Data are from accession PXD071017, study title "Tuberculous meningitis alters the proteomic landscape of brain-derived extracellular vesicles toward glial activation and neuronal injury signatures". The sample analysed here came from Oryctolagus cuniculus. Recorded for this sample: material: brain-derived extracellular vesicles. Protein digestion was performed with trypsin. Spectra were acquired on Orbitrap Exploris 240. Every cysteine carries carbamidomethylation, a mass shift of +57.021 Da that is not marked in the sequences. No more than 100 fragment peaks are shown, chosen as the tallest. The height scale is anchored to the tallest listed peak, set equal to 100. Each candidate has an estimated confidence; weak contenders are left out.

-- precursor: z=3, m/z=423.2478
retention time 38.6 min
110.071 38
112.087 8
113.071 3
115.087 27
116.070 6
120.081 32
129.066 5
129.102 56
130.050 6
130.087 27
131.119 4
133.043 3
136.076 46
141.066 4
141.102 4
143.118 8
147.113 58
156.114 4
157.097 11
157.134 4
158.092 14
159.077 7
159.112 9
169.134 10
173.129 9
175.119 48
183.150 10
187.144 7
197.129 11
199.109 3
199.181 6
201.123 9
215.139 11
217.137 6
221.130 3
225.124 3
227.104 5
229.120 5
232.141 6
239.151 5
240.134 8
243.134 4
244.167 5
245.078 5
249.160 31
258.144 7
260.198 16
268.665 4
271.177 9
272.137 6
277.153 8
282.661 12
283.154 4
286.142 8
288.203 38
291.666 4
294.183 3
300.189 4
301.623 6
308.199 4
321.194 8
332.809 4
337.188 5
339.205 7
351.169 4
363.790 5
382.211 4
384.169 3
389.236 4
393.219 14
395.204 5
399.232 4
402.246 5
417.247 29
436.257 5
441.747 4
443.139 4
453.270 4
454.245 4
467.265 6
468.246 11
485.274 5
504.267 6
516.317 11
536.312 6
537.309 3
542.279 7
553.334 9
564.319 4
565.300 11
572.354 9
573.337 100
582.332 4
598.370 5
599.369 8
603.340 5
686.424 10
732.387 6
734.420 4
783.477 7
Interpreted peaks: 175.12 [y1 +R], 288.20 [y2 +L], 417.25 [y3 +E], 516.32 [y4 +V], 573.34 [y5 +G], 686.42 [y6 +L], 783.48 [y7 +P], 485.27 [b4], 582.33 [b5 +P], 291.67 [b5^2+], 158.09 [y1-NH3], 271.18 [y2-NH3], 399.23 [y3-H2O], 239.15 [b2-H2O], 240.13 [b2-NH3], 120.08 [b2-H2O^2+], 339.21 [b3-NH3], 467.27 [b4-H2O], 468.25 [b4-NH3], 564.32 [b5-H2O], 565.30 [b5-NH3], 282.66 [b5-H2O^2+], 283.15 [b5-NH3^2+], 734.42 [b7-H2O], 286.14 [int(GVE)], 112.09 [immonium R-NH3]
Top candidate: QKVEPLGVELR
How sure: 90%
Other candidates: none in contention
Monoisotopic mass: 1266.7296 Da
Precursor mass error: -6.3 ppm
Matched intensity: 37%
Cleavages seen: 7 of 10
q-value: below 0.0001